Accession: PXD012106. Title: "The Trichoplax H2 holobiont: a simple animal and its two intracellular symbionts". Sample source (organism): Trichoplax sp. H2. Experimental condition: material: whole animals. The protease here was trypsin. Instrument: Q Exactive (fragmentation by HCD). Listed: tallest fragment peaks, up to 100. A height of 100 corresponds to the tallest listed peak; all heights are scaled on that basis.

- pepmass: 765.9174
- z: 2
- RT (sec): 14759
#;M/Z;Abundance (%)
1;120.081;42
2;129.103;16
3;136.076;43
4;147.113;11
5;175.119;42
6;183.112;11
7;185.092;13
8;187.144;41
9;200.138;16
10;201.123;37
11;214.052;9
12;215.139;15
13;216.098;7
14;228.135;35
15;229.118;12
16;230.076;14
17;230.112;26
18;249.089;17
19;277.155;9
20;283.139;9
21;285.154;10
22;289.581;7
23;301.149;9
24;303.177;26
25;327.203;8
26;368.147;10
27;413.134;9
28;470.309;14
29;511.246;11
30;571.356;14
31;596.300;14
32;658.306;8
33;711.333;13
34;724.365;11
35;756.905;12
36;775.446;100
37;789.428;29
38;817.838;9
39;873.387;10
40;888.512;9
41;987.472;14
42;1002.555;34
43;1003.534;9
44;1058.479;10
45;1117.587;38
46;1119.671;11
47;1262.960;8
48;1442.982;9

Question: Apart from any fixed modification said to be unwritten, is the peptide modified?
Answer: No modifications to list.

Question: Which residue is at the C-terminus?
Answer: R = arginine.

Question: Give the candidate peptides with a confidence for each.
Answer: QTALDNIGFTPVVR, high, 99%

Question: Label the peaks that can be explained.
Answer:
120.081 → imm. F
175.119 → y1
230.112 → b2
283.139 → b3-H2O
285.154 → int(NIG)
301.149 → b3
470.309 → y4
511.246 → b5-H2O
571.356 → y5
756.905 → precursor-H2O++
775.446 → y7
1002.555 → y9
1117.587 → y10